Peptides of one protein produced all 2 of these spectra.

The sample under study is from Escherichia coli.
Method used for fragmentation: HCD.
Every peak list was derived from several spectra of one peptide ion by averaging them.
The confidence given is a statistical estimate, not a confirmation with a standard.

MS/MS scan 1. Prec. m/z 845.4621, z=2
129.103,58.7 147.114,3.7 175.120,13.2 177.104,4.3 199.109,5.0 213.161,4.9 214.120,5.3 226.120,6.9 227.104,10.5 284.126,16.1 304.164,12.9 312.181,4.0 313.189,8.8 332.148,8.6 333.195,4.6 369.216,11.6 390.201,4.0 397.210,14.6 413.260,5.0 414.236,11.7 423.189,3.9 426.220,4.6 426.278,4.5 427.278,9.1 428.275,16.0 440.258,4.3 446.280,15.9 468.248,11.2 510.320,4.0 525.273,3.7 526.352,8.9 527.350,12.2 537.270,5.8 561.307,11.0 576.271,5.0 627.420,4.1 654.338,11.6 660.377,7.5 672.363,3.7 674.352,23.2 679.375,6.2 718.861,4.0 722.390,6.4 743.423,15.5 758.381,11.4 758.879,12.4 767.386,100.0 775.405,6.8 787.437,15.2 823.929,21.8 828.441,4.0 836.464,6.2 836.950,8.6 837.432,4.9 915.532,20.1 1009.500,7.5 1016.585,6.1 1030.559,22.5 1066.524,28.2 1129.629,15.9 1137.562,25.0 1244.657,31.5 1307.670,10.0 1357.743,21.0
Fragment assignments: 175.120 y1+ +R; 304.164 y2+ +E; 674.352 y6+; 787.437 y7+ +L; 915.532 y8+ +K; 1030.559 y9+ +D; 1129.629 y10+ +V; 1244.657 y11+ +D; 1357.743 y12+ +L; 679.375 y12++; 743.423 y13++ +K; 333.195 b3+ +GFK; 446.280 b4+ +L; 561.307 b5+ +D; 660.377 b6+ +V; 775.405 b7+ +D; 1016.585 b9+ +KL; 758.381 b7-NH3+; 177.104 a2+; 836.464 parent-H2O++; 836.950 parent-NH3++; 414.236 int. DKLG
Candidates:
#1 GFKLDVDKLGALEER	very high

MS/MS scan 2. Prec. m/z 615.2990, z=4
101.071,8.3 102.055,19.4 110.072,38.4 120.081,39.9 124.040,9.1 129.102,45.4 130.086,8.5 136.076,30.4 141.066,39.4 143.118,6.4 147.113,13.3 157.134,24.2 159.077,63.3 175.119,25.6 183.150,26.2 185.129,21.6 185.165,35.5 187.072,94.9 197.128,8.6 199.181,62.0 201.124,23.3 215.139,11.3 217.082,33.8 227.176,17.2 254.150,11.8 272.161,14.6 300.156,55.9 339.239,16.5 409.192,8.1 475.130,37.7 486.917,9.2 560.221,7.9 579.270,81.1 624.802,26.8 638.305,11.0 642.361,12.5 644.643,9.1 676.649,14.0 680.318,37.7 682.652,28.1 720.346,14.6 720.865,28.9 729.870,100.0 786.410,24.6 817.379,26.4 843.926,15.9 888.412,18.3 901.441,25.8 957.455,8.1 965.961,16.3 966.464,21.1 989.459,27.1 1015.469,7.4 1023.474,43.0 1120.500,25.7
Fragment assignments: 175.119 y1+ +R; 579.270 y4+ +PC[+57.0215]F; 680.318 y5+ +T; 817.379 y6+ +H; 409.192 y6++; 888.412 y7+ +A; 989.459 y8+ +T; 1120.500 y9+ +M; 624.802 y10++ +K; 729.870 y12++ +PI; 486.917 y12+++; 786.410 y13++ +L; 843.926 y14++ +D; 901.441 y15++ +D; 965.961 y16++ +E; 1023.474 y17++ +D; 682.652 y17+++; 720.346 y18+++ +I; 187.072 b2+ +GE; 300.156 b3+ +I; 720.865 y12-H2O++; 957.455 y16-NH3++; 159.077 a2+; 272.161 a3+; 199.181 int. II-CO; 227.176 int. II; 339.239 int. PIK; 475.130 int. DEDD; 642.361 int. PIKMTA; 102.055 immonium E; 110.072 immonium H; 120.081 immonium F; 966.464 y16++ M+1
Candidates:
#1 GEIIDEDDLPIKMTAHTPC[+57.0215]FR	very high

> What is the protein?
Serine--tRNA ligase (serS, P0A8L1).

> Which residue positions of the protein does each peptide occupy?
GFKLDVDKLGALEER (22-36), GEIIDEDDLPIKMTAHTPCFR (248-268).

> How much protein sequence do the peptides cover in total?
36 of 430 residues (8%).